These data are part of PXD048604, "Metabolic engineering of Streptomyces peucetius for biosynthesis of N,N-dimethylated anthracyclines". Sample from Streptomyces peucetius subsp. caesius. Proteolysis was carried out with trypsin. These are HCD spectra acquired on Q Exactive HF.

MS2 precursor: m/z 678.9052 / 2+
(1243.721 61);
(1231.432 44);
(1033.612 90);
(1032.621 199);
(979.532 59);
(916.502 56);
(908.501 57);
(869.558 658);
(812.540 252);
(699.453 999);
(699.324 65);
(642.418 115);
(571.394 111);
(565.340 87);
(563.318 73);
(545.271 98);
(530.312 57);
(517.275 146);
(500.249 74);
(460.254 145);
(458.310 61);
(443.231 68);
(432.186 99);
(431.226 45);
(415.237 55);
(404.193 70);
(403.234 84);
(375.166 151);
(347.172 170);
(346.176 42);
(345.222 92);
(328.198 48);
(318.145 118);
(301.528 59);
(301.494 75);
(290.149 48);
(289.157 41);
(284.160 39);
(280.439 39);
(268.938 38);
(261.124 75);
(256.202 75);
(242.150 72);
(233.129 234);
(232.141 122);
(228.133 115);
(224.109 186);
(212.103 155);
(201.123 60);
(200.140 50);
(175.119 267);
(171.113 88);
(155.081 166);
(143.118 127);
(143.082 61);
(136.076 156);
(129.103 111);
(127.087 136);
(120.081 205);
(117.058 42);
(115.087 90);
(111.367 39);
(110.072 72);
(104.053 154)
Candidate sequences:
#1 IGGPYGIGALLLGR | 99%
Modifications: none | Molecular formula: C63H105N17O16 | Theoretical neutral mass: 1355.7925 Da | Precursor error: +2.5 ppm | Explained intensity: 63% | Backbone bonds with an ion: 12 of 13 | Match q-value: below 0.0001 | Observed mass: 1355.796 Da
Fragment matches: 127.087 is int(GP-CO); 136.076 is imm Y; 143.118 is a2+; 155.081 is int(GP); 171.113 is b2+; 175.119 is y1+; 200.140 is a3+; 212.103 is int(GGP); 228.133 is b3+; 232.141 is y2+; 233.129 is int(PY-CO); 242.150 is int(IGA); 261.124 is int(PY); 318.145 is int(GPY); 328.198 is y3-NH3+; 345.222 is y3+; 375.166 is int(GGPY); 431.226 is int(PYGI); 458.310 is y4+; 517.275 is a6+; 545.271 is b6+; 565.340 is y11++; 571.394 is y5+; 699.453 is y7+; 812.540 is y8+; 869.558 is y9+; 1032.621 is y10+; 1243.721 is y13+